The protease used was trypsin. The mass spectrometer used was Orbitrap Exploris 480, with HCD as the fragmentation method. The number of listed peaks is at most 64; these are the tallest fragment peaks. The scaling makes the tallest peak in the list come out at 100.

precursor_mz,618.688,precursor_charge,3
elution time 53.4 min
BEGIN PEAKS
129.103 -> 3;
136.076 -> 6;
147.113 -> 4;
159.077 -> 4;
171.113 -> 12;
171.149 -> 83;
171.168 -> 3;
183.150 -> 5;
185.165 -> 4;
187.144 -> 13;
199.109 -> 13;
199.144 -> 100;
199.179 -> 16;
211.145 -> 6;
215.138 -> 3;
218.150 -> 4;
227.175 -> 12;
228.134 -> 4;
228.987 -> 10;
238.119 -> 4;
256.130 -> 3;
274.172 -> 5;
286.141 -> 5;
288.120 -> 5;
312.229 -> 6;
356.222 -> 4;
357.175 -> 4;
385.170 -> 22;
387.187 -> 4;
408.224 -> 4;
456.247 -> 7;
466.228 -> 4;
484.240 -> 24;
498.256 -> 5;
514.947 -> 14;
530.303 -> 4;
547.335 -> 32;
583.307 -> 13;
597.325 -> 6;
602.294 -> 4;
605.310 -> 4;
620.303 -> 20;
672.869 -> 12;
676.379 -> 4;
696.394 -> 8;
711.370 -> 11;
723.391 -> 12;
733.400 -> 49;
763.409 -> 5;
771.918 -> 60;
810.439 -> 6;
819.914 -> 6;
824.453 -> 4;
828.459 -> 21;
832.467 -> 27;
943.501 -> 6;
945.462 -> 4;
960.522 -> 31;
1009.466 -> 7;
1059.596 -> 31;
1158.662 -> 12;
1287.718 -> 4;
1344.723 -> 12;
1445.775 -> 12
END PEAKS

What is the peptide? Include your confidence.
VVLPTGEVVQVGEPFRK
ID confidence: confident

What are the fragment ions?
129.103 y1-H2O
147.113 y1
159.077 internal TG
171.113 internal PT-CO
171.149 a2
183.150 internal LP-CO
199.109 internal PT
199.144 b2
211.145 internal LP
228.134 internal VQ
238.119 internal PTG-H2O
256.130 internal PTG
274.172 y4 2+
286.141 internal GEV
288.120 internal TGE
312.229 b3
385.170 internal PTGE
387.187 internal TGEV
408.224 y7-NH3 2+
456.247 internal EVVQ
484.240 internal PTGEV
514.947 y14 3+
530.303 y9 2+
547.335 y4
583.307 internal PTGEVV
672.869 y12 2+
676.379 y5
696.394 b7
723.391 y13 2+
733.400 y6
763.409 y14-NH3 2+
771.918 y14 2+
828.459 y15 2+
832.467 y7
943.501 y8-NH3
960.522 y8
1059.596 y9
1158.662 y10
1287.718 y11
1344.723 y12
1445.775 y13